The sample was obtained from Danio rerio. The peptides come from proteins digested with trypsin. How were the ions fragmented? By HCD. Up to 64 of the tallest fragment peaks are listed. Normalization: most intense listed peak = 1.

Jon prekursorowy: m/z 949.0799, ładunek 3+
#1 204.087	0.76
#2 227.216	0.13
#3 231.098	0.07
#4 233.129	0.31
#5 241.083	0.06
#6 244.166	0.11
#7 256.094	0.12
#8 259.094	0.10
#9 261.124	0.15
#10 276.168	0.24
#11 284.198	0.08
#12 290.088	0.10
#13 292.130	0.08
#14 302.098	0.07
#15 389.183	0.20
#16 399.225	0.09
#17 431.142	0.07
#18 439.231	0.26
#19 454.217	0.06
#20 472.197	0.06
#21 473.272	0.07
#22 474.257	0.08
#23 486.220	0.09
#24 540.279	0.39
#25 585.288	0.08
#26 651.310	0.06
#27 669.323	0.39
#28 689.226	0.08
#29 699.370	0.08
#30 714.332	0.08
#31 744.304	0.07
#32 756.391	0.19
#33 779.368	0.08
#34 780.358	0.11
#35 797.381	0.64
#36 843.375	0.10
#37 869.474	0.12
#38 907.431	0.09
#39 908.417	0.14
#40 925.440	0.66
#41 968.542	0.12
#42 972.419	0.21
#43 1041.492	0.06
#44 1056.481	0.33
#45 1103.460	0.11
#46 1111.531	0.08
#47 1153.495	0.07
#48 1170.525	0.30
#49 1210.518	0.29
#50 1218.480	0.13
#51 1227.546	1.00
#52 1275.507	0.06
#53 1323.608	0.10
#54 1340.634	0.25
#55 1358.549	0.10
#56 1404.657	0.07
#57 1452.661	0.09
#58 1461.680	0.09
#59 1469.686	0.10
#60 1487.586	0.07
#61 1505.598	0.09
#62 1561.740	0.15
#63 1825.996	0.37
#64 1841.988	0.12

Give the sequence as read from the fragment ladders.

Since the precursor at m/z 949.0799 has charge 3+, its neutral mass is 2844.218 Da.

Reading the y ions from the C-terminus, with water plus a proton (19.018) as the start:
y2 276.168: +257.150 = a gap consistent with E + K, or R + T
y3 439.231: +163.063 = Y
y4 540.279: +101.048 = T
y5 669.323: +129.044 = E
y6 797.381: +128.058 = Q
y7 925.440: +128.059 = Q
y8 1056.481: +131.041 = M
y9 1170.525: +114.044 = N
y10 1227.546: +57.021 = G
y11 1340.634: +113.088 = L/I
y12 1469.686: +129.052 = E
Final y -> MH+: 1375.54 = unidentified residues

Reading the b ions from the N-terminus, with a proton (1.007) as the start:
b 284.198: +283.191 = unidentified residues
b 399.225: +115.027 = D
b 585.288: +186.063 = a gap consistent with W, or A + D, or E + G
b 714.332: +129.044 = E
b 843.375: +129.043 = E
b 972.419: +129.044 = E
b 1103.460: +131.041 = M
b 1218.480: +115.020 = D
b 1275.507: +57.027 = G
b 1505.598: +230.091 = a gap consistent with E + T, or M + V

The complement of y 1469.686 lies 101.04 from b 1275.507: T

What the steps support is <283.191>D<186.063>EEEMDGTELGNMQQETY<257.150>; they leave the rest open. Each L may be isoleucine.

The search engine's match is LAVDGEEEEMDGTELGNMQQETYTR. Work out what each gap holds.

The gap of 283.191 is LAV, calculated 283.190.
The gap of 186.063 is GE, calculated 186.064.
The gap of 257.150 is TR, calculated 257.149.
The peptide's calculated mass is 2844.207 Da.

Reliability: very strong, 99%
Peak assignments: 231.098 int TE | 241.083 int EE-H2O | 259.094 int EE | 276.168 y(2) | 284.198 b(3) | 302.098 int DGE | 399.225 b(4) | 431.142 int DGEE | 439.231 y(3) | 454.217 y(7)-H2O++ | 540.279 y(4) | 585.288 b(6) | 651.310 y(5)-H2O | 669.323 y(5) | 714.332 b(7) | 779.368 y(6)-H2O | 780.358 y(6)-NH3 | 797.381 y(6) | 843.375 b(8) | 907.431 y(7)-H2O | 908.417 y(7)-NH3 | 925.440 y(7) | 972.419 b(9) | 1056.481 y(8) | 1103.460 b(10) | 1153.495 y(9)-NH3 | 1170.525 y(9) | 1210.518 y(10)-NH3 | 1218.480 b(11) | 1227.546 y(10) | 1275.507 b(12) | 1323.608 y(11)-NH3 | 1340.634 y(11) | 1358.549 b(13)-H2O | 1469.686 y(12) | 1487.586 b(14)-H2O | 1505.598 b(14)